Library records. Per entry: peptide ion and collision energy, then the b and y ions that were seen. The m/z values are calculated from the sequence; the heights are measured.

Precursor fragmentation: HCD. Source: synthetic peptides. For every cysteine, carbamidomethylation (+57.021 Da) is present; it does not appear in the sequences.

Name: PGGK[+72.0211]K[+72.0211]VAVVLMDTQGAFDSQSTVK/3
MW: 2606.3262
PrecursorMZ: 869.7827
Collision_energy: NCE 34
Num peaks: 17
147.113 554 y1
155.081 298 b2
212.103 279 b3
246.181 93 y2
347.229 999 y3
412.219 275 b4
441.258 147 b8^2
612.335 174 b5
649.352 243 y6
711.404 112 b6
764.378 135 y7
782.441 260 b7
881.509 246 b8
911.447 152 y8
980.578 340 b9
1039.505 380 y10
1167.564 135 y11

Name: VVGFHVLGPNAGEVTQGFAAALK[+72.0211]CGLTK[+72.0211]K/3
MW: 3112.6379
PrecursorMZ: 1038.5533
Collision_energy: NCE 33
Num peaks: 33
147.113 160 y1
199.144 95 b2
256.166 61 b3
347.229 400 y2
403.234 24 b4
448.277 562 y3
510.785 40 b10^2
540.293 341 b5
546.303 182 b11^2
561.361 133 y4
574.814 165 b12^2
618.382 415 y5
639.361 416 b6
688.870 52 b14^2
739.394 119 b15^2
752.445 486 b7
803.423 40 b16^2
809.467 299 b8
831.934 235 b17^2
905.468 38 b18^2
940.986 51 b19^2
976.505 33 b20^2
1020.562 171 b10
1091.600 999 b11
1148.621 196 b12
1277.664 658 b13
1356.213 25 y25^2
1376.732 387 b14
1477.780 119 b15
1508.814 188 y13
1605.838 72 b16
1662.860 29 b17
1809.928 45 b18

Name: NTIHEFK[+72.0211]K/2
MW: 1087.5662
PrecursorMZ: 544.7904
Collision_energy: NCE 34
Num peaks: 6
147.113 999 y1
216.098 235 b2
329.182 69 b3
347.229 117 y2
466.241 88 b4
595.283 140 b5

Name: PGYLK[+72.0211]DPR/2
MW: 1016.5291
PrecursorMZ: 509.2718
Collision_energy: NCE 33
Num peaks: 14
155.081 106 b2
175.119 193 y1
272.172 999 y2
316.176 10 b5^2
318.145 174 b3
387.199 5 y3
431.229 47 b4
432.235 7 y6^2
587.315 37 y4
631.345 38 b5
700.399 45 y5
746.372 186 b6
863.462 52 y6
920.484 130 y7